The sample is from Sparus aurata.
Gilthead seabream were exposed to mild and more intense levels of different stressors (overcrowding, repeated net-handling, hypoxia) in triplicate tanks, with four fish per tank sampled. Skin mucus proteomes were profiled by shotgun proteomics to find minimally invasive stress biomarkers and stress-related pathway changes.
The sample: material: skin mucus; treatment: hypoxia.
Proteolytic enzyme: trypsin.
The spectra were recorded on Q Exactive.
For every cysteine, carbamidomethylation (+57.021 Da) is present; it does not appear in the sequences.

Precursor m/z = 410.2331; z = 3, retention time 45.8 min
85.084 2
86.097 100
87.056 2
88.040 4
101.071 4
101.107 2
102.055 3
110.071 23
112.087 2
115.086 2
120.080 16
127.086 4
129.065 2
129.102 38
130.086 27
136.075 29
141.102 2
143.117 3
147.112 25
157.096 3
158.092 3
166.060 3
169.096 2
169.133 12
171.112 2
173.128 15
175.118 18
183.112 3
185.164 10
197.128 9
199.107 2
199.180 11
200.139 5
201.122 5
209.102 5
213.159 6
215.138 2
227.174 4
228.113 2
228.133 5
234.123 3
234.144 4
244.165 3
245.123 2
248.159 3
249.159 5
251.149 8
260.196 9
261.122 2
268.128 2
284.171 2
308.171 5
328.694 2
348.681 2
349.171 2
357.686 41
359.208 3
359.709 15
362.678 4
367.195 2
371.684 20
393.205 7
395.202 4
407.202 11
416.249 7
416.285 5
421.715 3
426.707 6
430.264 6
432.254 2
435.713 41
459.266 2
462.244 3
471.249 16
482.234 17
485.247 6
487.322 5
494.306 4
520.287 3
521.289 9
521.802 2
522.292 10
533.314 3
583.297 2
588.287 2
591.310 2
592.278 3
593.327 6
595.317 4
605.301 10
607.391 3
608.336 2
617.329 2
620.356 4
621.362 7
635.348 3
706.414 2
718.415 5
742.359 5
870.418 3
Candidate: YLRGDHAGVLK (0.99)
PTMs: none
Molecular formula: C55H89N17O15
Explained intensity: 53%
Species: Sparus aurata
Measured neutral mass: 1227.677 Da
Peaks accounted for: 86.097 is imm. L/I | 88.040 is imm. D | 101.071 is AG-CO internal | 101.107 is imm. K | 110.071 is imm. H | 112.087 is imm. R-NH3 | 129.065 is AG internal | 129.102 is y1-H2O | 130.086 is y1-NH3 | 136.075 is imm. Y | 147.112 is y1 | 157.096 is GV internal | 185.164 is VL-CO internal | 209.102 is HA internal | 213.159 is VL internal | 228.133 is AGV internal | 244.165 is y5²⁺ | 249.159 is a2 | 260.196 is y2 | 362.678 is b6-H2O²⁺ | 371.684 is b6²⁺ | 407.202 is b7²⁺ | 416.285 is y4 | 426.707 is b8-H2O²⁺ | 435.713 is b8²⁺ | 485.247 is b9²⁺ | 487.322 is y5 | 533.314 is y10²⁺ | 605.301 is b5 | 742.359 is b6 | 870.418 is b8